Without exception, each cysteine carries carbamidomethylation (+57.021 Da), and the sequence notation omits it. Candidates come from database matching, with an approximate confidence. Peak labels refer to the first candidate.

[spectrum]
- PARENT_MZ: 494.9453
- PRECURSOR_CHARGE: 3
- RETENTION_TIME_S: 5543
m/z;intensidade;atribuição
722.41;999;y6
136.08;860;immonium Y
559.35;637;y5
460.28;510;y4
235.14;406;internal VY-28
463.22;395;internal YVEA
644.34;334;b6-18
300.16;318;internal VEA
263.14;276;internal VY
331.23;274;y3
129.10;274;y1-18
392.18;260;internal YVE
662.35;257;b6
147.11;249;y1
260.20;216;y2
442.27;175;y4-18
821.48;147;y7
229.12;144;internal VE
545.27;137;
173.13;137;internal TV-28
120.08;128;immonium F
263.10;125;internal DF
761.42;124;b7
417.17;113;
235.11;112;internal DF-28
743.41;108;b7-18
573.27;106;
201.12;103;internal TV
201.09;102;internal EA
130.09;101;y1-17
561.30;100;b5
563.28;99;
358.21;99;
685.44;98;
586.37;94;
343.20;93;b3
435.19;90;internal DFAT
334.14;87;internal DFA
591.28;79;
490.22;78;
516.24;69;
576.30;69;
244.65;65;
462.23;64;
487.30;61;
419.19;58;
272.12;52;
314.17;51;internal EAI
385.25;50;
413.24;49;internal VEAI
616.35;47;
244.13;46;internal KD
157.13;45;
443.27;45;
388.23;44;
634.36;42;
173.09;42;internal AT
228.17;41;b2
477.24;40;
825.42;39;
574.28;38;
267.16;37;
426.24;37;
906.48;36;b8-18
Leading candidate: VKDFATVYVEAIK (high, 99%)
Bond coverage: 10 of 12
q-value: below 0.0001
Taxon: Bos taurus
Measured neutral mass: 1481.814 Da

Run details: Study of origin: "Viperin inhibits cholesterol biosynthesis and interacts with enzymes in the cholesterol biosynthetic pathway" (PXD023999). This one is from Homo sapiens. Proteins were subjected to digestion with trypsin. Measured on Orbitrap Fusion (HCD).